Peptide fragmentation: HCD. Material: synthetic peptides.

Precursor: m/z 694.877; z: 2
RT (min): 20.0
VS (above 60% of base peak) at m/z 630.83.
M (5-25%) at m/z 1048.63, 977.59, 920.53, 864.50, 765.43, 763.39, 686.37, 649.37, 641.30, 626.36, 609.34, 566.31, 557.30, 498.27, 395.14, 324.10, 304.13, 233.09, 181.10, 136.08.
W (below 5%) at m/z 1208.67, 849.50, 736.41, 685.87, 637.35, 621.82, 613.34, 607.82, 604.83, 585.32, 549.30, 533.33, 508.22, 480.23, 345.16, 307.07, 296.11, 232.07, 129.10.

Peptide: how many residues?
11 residues long.

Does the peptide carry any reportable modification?
Yes. Mods: carbamidomethylation on C2.

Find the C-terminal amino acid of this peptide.
That is lysine (K).

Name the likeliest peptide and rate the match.
YC(+57.02)AIVRPPREK 99%

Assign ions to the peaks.
129.10 y1-H2O, 136.08 immonium Y, 232.07 int(C(+57.02)A), 296.11 a2, 324.10 b2, 345.16 int(C(+57.02)AI), 395.14 b3, 508.22 b4, 533.33 y9++, 557.30 b9++, 604.83 y10-NH3++, 609.34 y5-NH3, 613.34 y10++, 621.82 b10++, 626.36 y5, 685.87 parent-H2O++, 686.37 parent-NH3++, 763.39 b6, 765.43 y6-NH3, 864.50 y7-NH3, 977.59 y8-NH3, 1048.63 y9-NH3

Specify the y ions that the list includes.
y5, y9 and y10.